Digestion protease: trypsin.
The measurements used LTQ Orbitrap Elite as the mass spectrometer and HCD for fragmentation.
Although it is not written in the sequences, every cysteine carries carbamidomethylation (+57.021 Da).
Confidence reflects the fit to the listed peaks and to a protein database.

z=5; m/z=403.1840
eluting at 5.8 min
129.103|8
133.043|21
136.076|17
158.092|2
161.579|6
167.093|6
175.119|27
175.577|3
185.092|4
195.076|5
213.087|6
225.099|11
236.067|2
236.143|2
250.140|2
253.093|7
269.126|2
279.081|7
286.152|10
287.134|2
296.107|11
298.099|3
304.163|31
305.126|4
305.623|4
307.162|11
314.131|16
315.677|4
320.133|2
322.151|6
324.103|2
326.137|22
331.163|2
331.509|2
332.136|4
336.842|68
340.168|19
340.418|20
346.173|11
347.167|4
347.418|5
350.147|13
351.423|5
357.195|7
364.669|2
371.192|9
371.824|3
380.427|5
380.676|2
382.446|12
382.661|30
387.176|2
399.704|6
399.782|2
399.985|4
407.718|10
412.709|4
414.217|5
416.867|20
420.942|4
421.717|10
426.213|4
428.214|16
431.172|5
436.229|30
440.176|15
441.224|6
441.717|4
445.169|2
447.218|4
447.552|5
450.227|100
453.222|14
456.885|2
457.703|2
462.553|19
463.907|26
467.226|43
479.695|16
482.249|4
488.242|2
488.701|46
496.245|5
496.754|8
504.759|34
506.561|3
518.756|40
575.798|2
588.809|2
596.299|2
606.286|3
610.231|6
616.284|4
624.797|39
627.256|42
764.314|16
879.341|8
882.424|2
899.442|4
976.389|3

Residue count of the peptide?
It contains 16 residues.

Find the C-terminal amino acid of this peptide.
Arginine, symbol R.

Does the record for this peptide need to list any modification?
Nope.

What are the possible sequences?
GRRENQTGHPDHCYER
Probability correct: 0.99

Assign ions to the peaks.
immonium C(cam) = 133.043, immonium Y = 136.076, y1-NH3 = 158.092, y1 = 175.119, int PD-CO = 185.092, int PD = 213.087, int DH-CO = 225.099, b4^2+ = 250.140, int DH = 253.093, y2-H2O = 286.152, y2-NH3 = 287.134, int CY-CO = 296.107, int HC = 298.099, y2 = 304.163, y4-H2O^2+ = 305.126, y4-NH3^2+ = 305.623, b5^2+ = 307.162, y4^2+ = 314.131, int CY = 324.103, y7^3+ = 326.137, b9^3+ = 346.173, int HPD = 350.147, b6^2+ = 371.192, y8^3+ = 371.824, y5^2+ = 382.661, precursor-NH3^5+ = 399.782, precursor-NH3^5+ isotope = 399.985, b7-H2O^2+ = 412.709, b11^3+ = 416.867, b7^2+ = 421.717, y6-H2O^2+ = 431.172, y6^2+ = 440.176, b8-H2O^2+ = 441.224, b8-NH3^2+ = 441.717, b8^2+ = 450.227, b12^3+ = 462.553, y3 = 467.226, y7-H2O^2+ = 479.695, b4-NH3 = 482.249, y7^2+ = 488.701, b9^2+ = 518.756, y4-NH3 = 610.231, b11-NH3^2+ = 616.284, b11^2+ = 624.797, y4 = 627.256, y5 = 764.314, y6 = 879.341, b8-NH3 = 882.424, b8 = 899.442, y7 = 976.389

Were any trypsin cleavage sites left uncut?
Number missed: 2, directly after R2 and R3.

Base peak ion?
m/z 450.227, ion b8^2+, the first 8 residues (GRRENQTG), charge 2+.

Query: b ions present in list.
b4, b5, b6, b7, b8, b9, b11 and b12.